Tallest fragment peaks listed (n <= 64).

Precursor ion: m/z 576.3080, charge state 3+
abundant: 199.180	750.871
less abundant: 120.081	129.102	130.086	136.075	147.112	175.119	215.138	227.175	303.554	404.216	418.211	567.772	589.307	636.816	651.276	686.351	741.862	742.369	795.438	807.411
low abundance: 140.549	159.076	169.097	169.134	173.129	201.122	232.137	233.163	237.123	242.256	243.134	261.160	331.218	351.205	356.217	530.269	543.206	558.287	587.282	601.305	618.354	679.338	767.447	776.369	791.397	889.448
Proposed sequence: ILEVVNQVQDEERR
Chance of being right: 99%
Mods: none; Monoisotopic mass: 1725.9010 Da; Mass error: +0.7 ppm; Explained intensity: 53%; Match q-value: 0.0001; From protein: ENDOD1 protein (ENDOD1, A7YY77); Protein positions: 282-295; Neutral mass: 1725.902 Da; Residues whose order the peaks leave open: N6-D10
Peak labels: 750.871 [y12^2+], 199.180 [a2], 686.351 [y11^2+], 807.411 [y13^2+], 175.119 [y1], 636.816 [y10^2+], 227.175 [b2], 742.369 [y12-H2O^2+ isotope], 741.862 [y12-H2O^2+], 589.307 [y4], 215.138 [LE-CO internal], 587.282 [y9^2+], 331.218 [y2], 356.217 [b3], 243.134 [LE internal]

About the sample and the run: Taxonomy: Bos taurus. Sample conditions: strain: German Holstein; material: kidney cortex and medulla; medium: total mixed ration, 15% crude protein. The protease used was trypsin. The spectra were recorded on Q Exactive HF.